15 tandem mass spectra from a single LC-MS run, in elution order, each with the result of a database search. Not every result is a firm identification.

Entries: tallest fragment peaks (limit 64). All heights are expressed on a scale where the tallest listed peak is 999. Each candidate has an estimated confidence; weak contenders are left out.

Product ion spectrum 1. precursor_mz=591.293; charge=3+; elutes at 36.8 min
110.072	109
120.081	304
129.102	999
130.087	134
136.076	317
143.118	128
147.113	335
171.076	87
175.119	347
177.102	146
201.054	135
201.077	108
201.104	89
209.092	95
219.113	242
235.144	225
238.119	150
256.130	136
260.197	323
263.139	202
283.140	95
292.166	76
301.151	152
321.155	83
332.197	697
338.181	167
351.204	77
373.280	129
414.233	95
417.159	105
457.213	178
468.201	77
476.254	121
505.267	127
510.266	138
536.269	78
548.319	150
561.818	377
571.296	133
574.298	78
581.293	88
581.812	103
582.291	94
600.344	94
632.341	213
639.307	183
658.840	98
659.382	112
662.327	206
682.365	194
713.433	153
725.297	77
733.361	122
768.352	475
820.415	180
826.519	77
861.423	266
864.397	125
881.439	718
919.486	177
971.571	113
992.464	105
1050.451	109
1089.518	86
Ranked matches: {"RDQGPKPMGAAGGFPER as its M+1 isotope": "highly likely"}
Mods: none
Formula: C75H119N25O23S
Calculated mass: 1769.8631 Da
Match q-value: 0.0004
Protein: RRM domain-containing protein (GEV33_007274, A0A8J6LB88)
Residues: 1186-1202
Protein's organism: Tenebrio molitor
Fragment matches: 120.081 imm(F), 175.119 y(1), 457.213 b(4), 662.327 y(6), 682.365 b(6), 733.361 y(7), 861.423 y(9), 992.464 y(10), 1089.518 y(11)

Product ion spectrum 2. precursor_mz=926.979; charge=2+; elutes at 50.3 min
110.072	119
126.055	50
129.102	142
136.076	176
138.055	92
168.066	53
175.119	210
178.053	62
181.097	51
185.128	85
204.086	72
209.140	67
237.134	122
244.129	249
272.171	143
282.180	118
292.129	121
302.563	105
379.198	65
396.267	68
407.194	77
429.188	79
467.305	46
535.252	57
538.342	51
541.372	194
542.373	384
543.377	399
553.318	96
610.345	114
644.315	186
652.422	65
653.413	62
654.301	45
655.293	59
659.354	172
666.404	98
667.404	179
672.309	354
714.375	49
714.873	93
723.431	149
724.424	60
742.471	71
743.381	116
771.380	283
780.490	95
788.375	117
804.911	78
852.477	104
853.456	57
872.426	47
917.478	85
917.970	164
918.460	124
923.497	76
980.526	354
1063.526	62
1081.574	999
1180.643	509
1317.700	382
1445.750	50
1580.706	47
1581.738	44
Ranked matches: {"SGVYQHVTGAELGGHAIR as its M+1 isotope": "almost certain"}
Mods: none
Formula: C80H126N26O25
Calculated mass: 1850.9387 Da
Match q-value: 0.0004
Fragment matches: 110.072 imm(H), 136.076 imm(Y), 175.119 y(1), 185.128 int. AI, 209.140 int. HV-CO, 237.134 int. HV, 244.129 b(3), 292.129 int. YQ, 379.198 a(4), 407.194 b(4), 429.188 int. YQH, 535.252 b(5), 553.318 y(5), 610.345 y(6), 644.315 a(6), 654.301 b(6)-H2O, 655.293 b(6)-NH3, 659.354 y(13)++, 672.309 b(6), 714.375 y(14)-H2O++, 714.873 y(14)-NH3++, 723.431 y(7), 743.381 a(7), 771.380 b(7), 804.911 y(15)++, 852.477 y(8), 872.426 b(8), 917.478 p-H2O++, 917.970 p-NH3++, 923.497 y(9), 980.526 y(10), 1081.574 y(11), 1180.643 y(12), 1317.700 y(13), 1445.750 y(14)

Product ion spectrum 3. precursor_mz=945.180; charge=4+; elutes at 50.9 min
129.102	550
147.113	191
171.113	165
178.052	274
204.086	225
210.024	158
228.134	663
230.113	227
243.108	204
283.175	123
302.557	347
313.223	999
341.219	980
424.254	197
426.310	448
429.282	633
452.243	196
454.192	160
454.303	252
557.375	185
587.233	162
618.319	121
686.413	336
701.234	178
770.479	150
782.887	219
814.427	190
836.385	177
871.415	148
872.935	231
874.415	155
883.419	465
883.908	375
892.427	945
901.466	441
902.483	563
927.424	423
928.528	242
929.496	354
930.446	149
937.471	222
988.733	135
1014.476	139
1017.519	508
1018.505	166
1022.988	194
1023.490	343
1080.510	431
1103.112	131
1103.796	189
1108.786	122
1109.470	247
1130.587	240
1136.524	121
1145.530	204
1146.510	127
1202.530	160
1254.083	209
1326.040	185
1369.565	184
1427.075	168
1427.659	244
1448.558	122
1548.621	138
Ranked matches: {"LGGLITQNQDSSC(cam)DEN(deam)GQDEKNNEIDTDEKPGKK": "highly likely"}
Mods: carbamidomethylation on C13 and deamidation on N16
Formula: C151H245N45O66S
Calculated mass: 3776.6919 Da
Protein: Alpha-glucosidase (GEV33_013334, A0A8J6H7U9)
Residues: 3308-3341
Protein's organism: Tenebrio molitor
Fragment matches: 129.102 y(1)-H2O, 147.113 y(1), 171.113 b(2), 228.134 b(3), 283.175 int. KPG, 313.223 a(4), 341.219 b(4), 429.282 y(4), 454.303 b(5), 557.375 y(5), 686.413 y(6), 872.935 y(15)++, 902.483 y(8), 930.446 y(16)++, 1014.476 y(18)-NH3++, 1017.519 y(9), 1022.988 y(18)++, 1023.490 y(18)++ isotope, 1080.510 y(19)++, 1108.786 y(29)+++, 1130.587 y(10), 1136.524 y(20)-NH3++, 1146.510 y(30)+++, 1202.530 y(21)++, 1369.565 y(24)++, 1427.075 y(25)++

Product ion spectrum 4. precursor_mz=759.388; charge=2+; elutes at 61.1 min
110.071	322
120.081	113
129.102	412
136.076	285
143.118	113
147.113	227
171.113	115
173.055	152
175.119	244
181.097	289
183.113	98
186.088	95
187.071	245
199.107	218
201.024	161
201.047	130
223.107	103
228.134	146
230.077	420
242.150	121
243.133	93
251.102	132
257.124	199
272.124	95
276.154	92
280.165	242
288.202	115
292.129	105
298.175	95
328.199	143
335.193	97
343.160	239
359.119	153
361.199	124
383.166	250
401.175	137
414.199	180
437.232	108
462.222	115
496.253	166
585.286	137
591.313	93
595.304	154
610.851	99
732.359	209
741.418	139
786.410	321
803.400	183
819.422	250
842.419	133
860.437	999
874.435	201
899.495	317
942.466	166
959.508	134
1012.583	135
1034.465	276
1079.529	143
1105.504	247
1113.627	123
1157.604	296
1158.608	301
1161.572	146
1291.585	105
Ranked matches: {"AGAGVDNIDINAATSK as its M+1 isotope": "highly likely"}
Mods: none
Formula: C62H105N19O25
Calculated mass: 1515.7529 Da
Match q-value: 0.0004
Protein: D-3-phosphoglycerate dehydrogenase (GEV33_004922, A0A8J6LD10)
Residues: 42-57
Protein's organism: Tenebrio molitor
Fragment matches: 129.102 y(1)-H2O, 147.113 y(1), 257.124 b(4), 335.193 y(3), 591.313 y(6), 819.422 y(8), 1161.572 y(11)

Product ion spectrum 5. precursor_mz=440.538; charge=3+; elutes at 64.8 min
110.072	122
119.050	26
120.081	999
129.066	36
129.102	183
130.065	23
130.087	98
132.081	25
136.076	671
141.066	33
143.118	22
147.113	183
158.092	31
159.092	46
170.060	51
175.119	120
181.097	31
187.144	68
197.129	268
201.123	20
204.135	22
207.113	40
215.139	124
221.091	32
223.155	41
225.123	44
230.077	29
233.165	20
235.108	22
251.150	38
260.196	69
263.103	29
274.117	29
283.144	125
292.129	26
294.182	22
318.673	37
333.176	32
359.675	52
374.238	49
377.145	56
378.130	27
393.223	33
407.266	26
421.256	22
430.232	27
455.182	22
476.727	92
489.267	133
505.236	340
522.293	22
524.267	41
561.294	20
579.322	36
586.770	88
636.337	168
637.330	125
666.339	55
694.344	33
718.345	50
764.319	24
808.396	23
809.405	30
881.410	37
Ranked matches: {"FYGAYH(cam)MFAR": "more likely than not"}
Fragment matches: 110.072 imm(H), 120.081 imm(F), 129.066 int. GA, 136.076 imm(Y), 158.092 y(1)-NH3, 175.119 y(1), 207.113 int. AY-CO, 221.091 int. YG, 235.108 int. AY, 283.144 a(2), 292.129 int. YGA, 359.675 y(5)++, 393.223 y(3), 476.727 y(7)++, 505.236 y(8)++, 524.267 y(4), 586.770 y(9)++, 718.345 y(5), 881.410 y(6)

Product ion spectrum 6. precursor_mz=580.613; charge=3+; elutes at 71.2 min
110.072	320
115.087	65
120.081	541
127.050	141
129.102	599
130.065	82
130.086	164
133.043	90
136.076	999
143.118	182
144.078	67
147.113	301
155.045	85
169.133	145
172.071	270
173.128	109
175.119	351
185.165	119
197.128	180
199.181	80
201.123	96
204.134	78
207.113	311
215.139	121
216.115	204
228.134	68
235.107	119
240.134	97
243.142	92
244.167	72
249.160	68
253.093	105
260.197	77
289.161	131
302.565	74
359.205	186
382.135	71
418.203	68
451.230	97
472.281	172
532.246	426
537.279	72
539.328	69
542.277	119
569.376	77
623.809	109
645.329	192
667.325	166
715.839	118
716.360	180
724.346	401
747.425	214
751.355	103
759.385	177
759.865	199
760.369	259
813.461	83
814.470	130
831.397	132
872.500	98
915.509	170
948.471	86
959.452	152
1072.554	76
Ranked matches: {"GNLEDHIQDAINENR as its M+2 isotope": "almost certain"}
Mods: none
Formula: C70H112N24O28
Calculated mass: 1736.8078 Da
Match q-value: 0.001
Fragment matches: 110.072 imm(H), 144.078 a(2), 155.045 b(2)-NH3, 172.071 b(2), 175.119 y(1), 289.161 y(2), 382.135 int. EDH, 418.203 y(3), 532.246 y(4), 645.329 y(5), 716.360 y(6), 831.397 y(7), 959.452 y(8)

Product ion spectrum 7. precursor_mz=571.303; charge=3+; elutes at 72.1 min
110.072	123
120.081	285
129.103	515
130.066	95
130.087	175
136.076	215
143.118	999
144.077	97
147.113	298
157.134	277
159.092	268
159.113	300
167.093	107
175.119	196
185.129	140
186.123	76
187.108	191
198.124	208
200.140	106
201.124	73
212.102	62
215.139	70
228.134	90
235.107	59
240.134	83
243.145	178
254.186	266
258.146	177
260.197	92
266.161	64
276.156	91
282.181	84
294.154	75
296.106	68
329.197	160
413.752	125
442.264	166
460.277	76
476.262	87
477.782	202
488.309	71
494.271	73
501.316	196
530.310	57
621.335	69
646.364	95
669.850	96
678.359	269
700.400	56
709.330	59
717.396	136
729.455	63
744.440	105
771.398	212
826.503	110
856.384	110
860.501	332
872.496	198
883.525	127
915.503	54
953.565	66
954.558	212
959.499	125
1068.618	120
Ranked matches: {"(cam)-LWNTFHRPDLVEK": "highly likely"}
Mods: carbamidomethylation on the N-terminus
Formula: C79H118N22O21
Calculated mass: 1710.8842 Da
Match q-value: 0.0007
Protein: NADP-dependent oxidoreductase domain-containing protein (GEV33_014433, A0A8J6L751)
Residues: 81-93
Protein's organism: Tenebrio molitor
Fragment matches: 110.072 imm(H), 120.081 imm(F), 129.103 y(1)-H2O, 130.087 y(1)-NH3, 143.118 a(1), 147.113 y(1), 159.092 imm(W), 258.146 y(2)-H2O, 276.156 y(2), 329.197 a(2), 488.309 y(4), 621.335 y(10)++, 669.850 y(11)-NH3++, 678.359 y(11)++, 771.398 y(12)++

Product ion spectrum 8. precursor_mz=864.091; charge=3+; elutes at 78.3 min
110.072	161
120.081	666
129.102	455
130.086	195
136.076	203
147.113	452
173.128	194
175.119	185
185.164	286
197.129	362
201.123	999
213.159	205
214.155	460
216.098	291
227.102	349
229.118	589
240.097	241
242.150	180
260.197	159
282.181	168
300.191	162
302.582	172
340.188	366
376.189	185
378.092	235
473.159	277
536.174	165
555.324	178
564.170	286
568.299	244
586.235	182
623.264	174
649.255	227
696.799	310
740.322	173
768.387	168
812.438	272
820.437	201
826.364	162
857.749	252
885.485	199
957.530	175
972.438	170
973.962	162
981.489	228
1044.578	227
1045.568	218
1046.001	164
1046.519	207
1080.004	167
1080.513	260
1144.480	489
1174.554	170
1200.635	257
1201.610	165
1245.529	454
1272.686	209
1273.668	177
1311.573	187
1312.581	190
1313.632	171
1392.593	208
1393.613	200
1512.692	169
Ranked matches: {"QIEQESTEETTLSEVSKDLGHTK as its M+1 isotope": "highly likely"}
Mods: none
Formula: C107H177N29O45
Calculated mass: 2588.2453 Da
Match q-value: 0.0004
Protein: Uncharacterized protein (GEV33_011223, A0A8J6LA02)
Residues: 59-81
Protein's organism: Tenebrio molitor
Fragment matches: 110.072 imm(H), 129.102 y(1)-H2O, 130.086 y(1)-NH3, 147.113 y(1), 214.155 a(2), 242.150 b(2), 555.324 y(5), 857.749 p-H2O+++, 885.485 y(8), 981.489 y(18)++, 1046.001 y(19)++, 1174.554 y(21)++, 1200.635 y(11)

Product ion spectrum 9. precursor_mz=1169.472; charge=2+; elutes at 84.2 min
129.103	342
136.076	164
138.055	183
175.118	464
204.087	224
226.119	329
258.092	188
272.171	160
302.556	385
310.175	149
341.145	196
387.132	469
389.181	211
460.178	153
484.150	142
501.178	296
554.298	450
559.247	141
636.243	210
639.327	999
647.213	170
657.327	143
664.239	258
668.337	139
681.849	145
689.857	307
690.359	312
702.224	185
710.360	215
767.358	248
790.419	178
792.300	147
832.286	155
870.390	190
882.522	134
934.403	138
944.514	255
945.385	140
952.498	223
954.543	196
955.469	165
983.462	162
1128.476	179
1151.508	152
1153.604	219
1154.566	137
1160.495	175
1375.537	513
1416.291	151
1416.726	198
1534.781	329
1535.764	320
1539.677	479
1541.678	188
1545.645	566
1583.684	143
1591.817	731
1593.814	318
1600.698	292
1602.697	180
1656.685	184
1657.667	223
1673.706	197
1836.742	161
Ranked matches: {"C(cam)PENYQGLSC(cam)EEC(cam)APGFYR as its M+1 isotope": "almost certain"}
Mods: carbamidomethylation on C1, carbamidomethylation on C10 and carbamidomethylation on C13
Formula: C98H141N27O34S3
Calculated mass: 2335.9296 Da
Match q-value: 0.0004
Protein: Laminin subunit alpha (GEV33_008053, A0A8J6HHA1)
Residues: 1818-1836
Protein's organism: Tenebrio molitor
Fragment matches: 136.076 imm(Y), 175.118 y(1), 226.119 int. APG, 258.092 b(2), 341.145 int. PEN, 387.132 b(3), 484.150 b(4)-NH3, 501.178 b(4), 636.243 y(10)-NH3++, 639.327 y(5), 647.213 b(5)-NH3, 664.239 b(5), 710.360 y(6), 792.300 b(6), 832.286 b(7)-NH3, 870.390 y(7), 945.385 b(8)-NH3, 1128.476 y(9), 1375.537 y(11), 1545.645 y(13), 1656.685 y(14)-NH3, 1673.706 y(14), 1836.742 y(15)

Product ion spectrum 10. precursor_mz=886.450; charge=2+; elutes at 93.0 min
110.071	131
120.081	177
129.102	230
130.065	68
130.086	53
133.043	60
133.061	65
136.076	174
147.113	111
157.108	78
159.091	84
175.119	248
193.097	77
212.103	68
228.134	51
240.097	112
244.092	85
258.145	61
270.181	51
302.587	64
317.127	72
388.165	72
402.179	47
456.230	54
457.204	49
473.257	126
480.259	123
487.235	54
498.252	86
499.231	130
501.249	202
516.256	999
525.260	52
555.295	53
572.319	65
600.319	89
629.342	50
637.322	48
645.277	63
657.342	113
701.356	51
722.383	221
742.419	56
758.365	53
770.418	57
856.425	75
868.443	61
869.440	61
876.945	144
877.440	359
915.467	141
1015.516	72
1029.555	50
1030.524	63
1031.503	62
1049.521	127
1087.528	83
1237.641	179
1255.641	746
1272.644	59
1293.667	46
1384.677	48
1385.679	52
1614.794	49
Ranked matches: {"RPFDPLAHDLEASFR as its M+1 isotope": "more likely than not"}
Fragment matches: 110.071 imm(H), 120.081 imm(F), 157.108 y(1)-H2O, 175.119 y(1), 480.259 y(4), 498.252 b(4)-H2O, 499.231 b(4)-NH3, 516.256 b(4), 525.260 b(9)++, 637.322 b(11)-H2O++, 722.383 y(6), 876.945 p-H2O++, 877.440 p-NH3++, 1031.503 b(9)-H2O, 1049.521 b(9), 1237.641 y(11)-H2O, 1255.641 y(11), 1614.794 y(14)

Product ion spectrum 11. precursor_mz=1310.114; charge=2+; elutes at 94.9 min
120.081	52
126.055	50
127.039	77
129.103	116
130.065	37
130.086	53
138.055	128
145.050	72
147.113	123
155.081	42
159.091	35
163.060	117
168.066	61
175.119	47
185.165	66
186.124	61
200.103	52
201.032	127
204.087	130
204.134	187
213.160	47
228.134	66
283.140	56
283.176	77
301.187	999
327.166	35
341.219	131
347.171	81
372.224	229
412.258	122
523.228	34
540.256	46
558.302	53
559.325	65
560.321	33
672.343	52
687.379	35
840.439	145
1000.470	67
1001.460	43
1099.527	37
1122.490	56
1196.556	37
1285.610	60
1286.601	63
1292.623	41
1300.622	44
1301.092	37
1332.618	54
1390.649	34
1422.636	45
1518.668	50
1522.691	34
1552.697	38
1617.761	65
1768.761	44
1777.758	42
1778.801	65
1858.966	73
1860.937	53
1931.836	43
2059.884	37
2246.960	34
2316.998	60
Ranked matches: {"LVQAFQYTDEHGEVC(cam)PANWAPGK as its M+2 isotope": "almost certain"}
Mods: carbamidomethylation on C15
Formula: C117H169N31O36S
Calculated mass: 2616.2067 Da
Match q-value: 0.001
Protein: thioredoxin-dependent peroxiredoxin (GEV33_009114, A0A8J6LHL4)
Residues: 156-178
Protein's organism: Tenebrio molitor
Fragment matches: 120.081 imm(F), 129.103 y(1)-H2O, 130.086 y(1)-NH3, 147.113 y(1), 155.081 int. PG, 159.091 imm(W), 185.165 a(2), 186.124 y(2)-H2O, 200.103 int. QA, 204.134 y(2), 213.160 b(2), 228.134 int. VQ, 283.140 int. PAN, 283.176 y(3)-H2O, 301.187 y(3), 341.219 b(3), 347.171 int. QAF, 372.224 y(4), 412.258 b(4), 540.256 int. PANWA, 558.302 y(5), 559.325 b(5), 672.343 y(6), 687.379 b(6), 840.439 y(8), 1000.470 y(9), 1099.527 y(10), 1285.610 y(12), 1300.622 p-NH3++, 1332.618 b(11), 1422.636 y(13), 1518.668 b(13), 1617.761 b(14), 1777.758 b(15), 2059.884 b(18), 2316.998 b(20)

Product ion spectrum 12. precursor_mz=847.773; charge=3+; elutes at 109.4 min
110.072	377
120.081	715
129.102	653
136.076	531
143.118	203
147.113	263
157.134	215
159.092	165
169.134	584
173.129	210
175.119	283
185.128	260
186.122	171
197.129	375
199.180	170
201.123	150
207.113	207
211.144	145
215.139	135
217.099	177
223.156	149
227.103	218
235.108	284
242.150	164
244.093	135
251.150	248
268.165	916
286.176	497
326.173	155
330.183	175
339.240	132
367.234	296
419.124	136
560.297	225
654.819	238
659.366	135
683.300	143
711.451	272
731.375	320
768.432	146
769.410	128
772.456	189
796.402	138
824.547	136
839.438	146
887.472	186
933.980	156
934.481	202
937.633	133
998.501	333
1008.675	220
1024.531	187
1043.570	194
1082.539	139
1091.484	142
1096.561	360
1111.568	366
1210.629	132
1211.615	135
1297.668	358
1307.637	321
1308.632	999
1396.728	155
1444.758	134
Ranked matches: {"FSLPVENQDLVSVSHDIVFHTR as its M+2 isotope": "almost certain"}
Mods: none
Formula: C114H175N31O35
Calculated mass: 2538.2867 Da
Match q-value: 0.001
Protein: Apolipophorin (GEV33_014302, A0A8J6LD42)
Residues: 899-920
Protein's organism: Tenebrio molitor
Fragment matches: 110.072 imm(H), 120.081 imm(F), 175.119 y(1), 207.113 y(3)++, 217.099 b(2)-H2O, 235.108 b(2), 268.165 int. VSV-H2O, 286.176 int. VSV, 326.173 int. PVE, 330.183 y(5)++, 560.297 y(4), 659.366 y(5), 683.300 int. PVENQD, 731.375 y(19)+++, 772.456 y(6), 887.472 y(7), 933.980 y(16)++, 934.481 y(16)++ isotope, 998.501 y(17)++, 1024.531 y(8), 1096.561 y(19)++, 1111.568 y(9), 1210.629 y(10), 1297.668 y(11), 1396.728 y(12)

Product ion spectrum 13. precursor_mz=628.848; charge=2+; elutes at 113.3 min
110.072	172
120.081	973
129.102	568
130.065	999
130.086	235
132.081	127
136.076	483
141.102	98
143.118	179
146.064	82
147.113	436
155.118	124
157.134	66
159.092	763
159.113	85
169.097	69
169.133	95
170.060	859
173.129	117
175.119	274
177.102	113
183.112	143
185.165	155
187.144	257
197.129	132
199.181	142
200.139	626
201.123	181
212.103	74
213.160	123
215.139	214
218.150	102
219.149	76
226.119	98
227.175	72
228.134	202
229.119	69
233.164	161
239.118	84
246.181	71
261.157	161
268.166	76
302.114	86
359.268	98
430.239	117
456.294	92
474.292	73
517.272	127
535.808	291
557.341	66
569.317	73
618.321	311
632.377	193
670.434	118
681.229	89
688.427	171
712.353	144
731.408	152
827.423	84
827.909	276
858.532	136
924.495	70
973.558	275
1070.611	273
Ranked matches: {"WPN(deam)GLTLDLVK": "almost certain"}
Mods: deamidation on N3
Formula: C59H93N13O17
Calculated mass: 1255.6812 Da
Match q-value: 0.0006
Protein: PH domain-containing protein (GEV33_004640, A0A8J6HR49)
Residues: 560-570
Protein's organism: Tenebrio molitor
Fragment matches: 129.102 y(1)-H2O, 130.086 y(1)-NH3, 147.113 y(1), 159.092 imm(W), 246.181 y(2), 359.268 y(3), 474.292 y(4), 535.808 y(10)++, 688.427 y(6), 858.532 y(8), 973.558 y(9), 1070.611 y(10)

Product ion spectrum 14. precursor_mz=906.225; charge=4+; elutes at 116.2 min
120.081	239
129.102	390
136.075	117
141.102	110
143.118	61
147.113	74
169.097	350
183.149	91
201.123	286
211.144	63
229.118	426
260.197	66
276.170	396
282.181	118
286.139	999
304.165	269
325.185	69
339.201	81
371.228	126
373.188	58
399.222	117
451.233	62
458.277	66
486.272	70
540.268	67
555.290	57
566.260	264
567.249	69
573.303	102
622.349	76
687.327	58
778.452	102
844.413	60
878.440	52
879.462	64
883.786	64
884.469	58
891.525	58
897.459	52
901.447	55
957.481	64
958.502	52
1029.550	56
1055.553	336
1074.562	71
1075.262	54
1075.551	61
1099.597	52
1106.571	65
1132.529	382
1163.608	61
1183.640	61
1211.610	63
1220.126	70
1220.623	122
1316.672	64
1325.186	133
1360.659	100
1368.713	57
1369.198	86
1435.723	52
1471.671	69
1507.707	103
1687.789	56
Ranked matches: {"DLGLPAIGFSPINNTPVLLHDHDEYLGVNTFLK as its M+2 isotope": "highly likely"}
Mods: none
Formula: C167H255N41O49
Calculated mass: 3618.8722 Da
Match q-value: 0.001
Protein: N-acyl-aliphatic-L-amino acid amidohydrolase (GEV33_014350, A0A8J6H5G1)
Residues: 1014-1046
Protein's organism: Tenebrio molitor
Fragment matches: 120.081 imm(F), 129.102 y(1)-H2O, 136.075 imm(Y), 141.102 int. PA-CO, 147.113 y(1), 169.097 int. PA, 183.149 int. LP-CO, 201.123 a(2), 211.144 int. LP, 229.118 b(2), 260.197 y(2), 282.181 int. LPA, 286.139 b(3), 325.185 int. PIN, 339.201 int. GLPA, 371.228 a(4), 399.222 b(4), 486.272 int. PAIGF, 573.303 int. PAIGFS, 622.349 y(5), 778.452 y(7), 844.413 y(14)++, 883.786 y(23)+++, 891.525 y(8), 957.481 y(16)++, 1055.553 y(18)++, 1074.562 y(29)+++, 1183.640 y(10), 1211.610 y(21)-NH3++, 1220.126 y(21)++, 1220.623 y(21)++ isotope, 1316.672 y(23)-NH3++, 1325.186 y(23)++, 1368.713 y(24)++, 1435.723 y(12), 1687.789 y(14)

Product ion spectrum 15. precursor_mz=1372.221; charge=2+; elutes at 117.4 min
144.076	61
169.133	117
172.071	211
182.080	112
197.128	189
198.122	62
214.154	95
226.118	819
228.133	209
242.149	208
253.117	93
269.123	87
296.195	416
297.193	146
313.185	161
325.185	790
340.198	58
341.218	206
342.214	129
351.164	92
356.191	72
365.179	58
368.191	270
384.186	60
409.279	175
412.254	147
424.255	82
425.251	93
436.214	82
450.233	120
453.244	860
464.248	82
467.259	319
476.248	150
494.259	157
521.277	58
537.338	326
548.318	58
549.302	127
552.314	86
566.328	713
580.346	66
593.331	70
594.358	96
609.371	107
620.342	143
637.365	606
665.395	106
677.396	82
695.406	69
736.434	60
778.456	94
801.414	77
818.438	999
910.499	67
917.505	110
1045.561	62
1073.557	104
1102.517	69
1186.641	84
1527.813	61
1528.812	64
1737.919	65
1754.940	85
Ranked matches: {"(carb)-QPVVLQGTTGGYLNNLQVPQVQLAY": "highly likely"}
Mods: carbamylation on the N-terminus
Formula: C123H195N33O38
Calculated mass: 2742.4341 Da
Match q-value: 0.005
Protein: 56 kDa early-staged encapsulation-inducing protein (enp-2, Q9Y1W6)
Residues: 555-579
Protein's organism: Tenebrio molitor
Fragment matches: 144.076 a(1), 172.071 b(1), 182.080 y(1), 253.117 y(2), 269.123 b(2), 296.195 int. PVV, 313.185 int. QLA, 325.185 int. QVP, 340.198 a(3), 341.218 int. VLQ, 351.164 b(3)-NH3, 356.191 int. NLQ, 368.191 b(3), 409.279 int. PVVL, 412.254 int. VQLA, 424.255 int. VPQV, 450.233 b(4)-NH3, 453.244 int. QVPQ, 467.259 b(4), 476.248 y(4)-H2O, 494.259 y(4), 537.338 int. PVVLQ, 566.328 int. PQVQL, 580.346 b(5), 593.331 y(5), 594.358 int. PVVLQG, 637.365 int. PQVQLA, 801.414 y(7)-NH3, 818.438 y(7), 917.505 y(8), 1045.561 y(9)

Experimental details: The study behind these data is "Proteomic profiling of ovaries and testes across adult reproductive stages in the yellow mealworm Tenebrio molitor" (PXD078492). Origin (species): Tenebrio molitor. The sample: material: ovary; time: 1 days post-eclosion. Proteins were subjected to digestion with trypsin. The spectra come from Q Exactive HF, and fragmentation was by HCD.